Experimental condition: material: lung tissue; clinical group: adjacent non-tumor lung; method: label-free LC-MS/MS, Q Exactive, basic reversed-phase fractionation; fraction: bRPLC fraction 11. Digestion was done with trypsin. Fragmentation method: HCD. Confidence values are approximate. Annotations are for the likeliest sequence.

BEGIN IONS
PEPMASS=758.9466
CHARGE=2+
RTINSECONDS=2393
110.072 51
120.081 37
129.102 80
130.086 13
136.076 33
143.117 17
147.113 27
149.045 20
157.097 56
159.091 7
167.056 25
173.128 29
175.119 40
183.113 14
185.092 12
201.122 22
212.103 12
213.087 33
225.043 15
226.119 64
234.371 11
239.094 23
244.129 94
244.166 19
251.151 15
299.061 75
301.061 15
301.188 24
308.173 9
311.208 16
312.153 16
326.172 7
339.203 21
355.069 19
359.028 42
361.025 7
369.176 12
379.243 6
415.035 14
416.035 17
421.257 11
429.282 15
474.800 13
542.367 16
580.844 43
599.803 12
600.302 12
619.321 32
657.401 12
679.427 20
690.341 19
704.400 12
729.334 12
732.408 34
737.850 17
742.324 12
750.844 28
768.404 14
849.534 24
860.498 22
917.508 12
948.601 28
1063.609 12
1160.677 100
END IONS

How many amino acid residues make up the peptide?
A total of 14 residues.

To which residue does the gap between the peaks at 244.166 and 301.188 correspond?
The gap is 57.022, which matches glycine (G), residue mass 57.021.

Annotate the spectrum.
147.113 = y1; 244.166 = y2; 301.188 = y3; 429.282 = y4; 542.367 = y5; 679.427 = y6; 849.534 = y8; 948.601 = y9; 474.800 = y9++; 1160.677 = y11; 580.844 = y11++; 157.097 = b1; 244.129 = b2; 130.086 = y1-NH3; 226.119 = b2-H2O; 339.203 = b3-H2O; 129.102 = a1; 173.128 = int(SI-CO); 183.113 = int(SI-H2O); 185.092 = int(PD-CO); 201.122 = int(SI); 213.087 = int(PD); 251.151 = int(LH); 308.173 = int(GLH); 312.153 = int(PDV); 326.172 = int(IPD); 369.176 = int(PDVG); 379.243 = int(HLK); 421.257 = int(GLHL); 619.321 = int(PDVGLH); 110.072 = H immonium

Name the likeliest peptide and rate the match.
[+43.0058]-ISIPDVGLHLKGPK
Confidence: 99%

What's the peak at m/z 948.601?
The peak at m/z 948.601 is y9: the last 9 residues (VGLHLKGPK), charge 1+.

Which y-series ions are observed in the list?
y1, y2, y3, y4, y5, y6, y8, y9 and y11.

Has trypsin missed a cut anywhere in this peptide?
Missed sites: 1, after K11.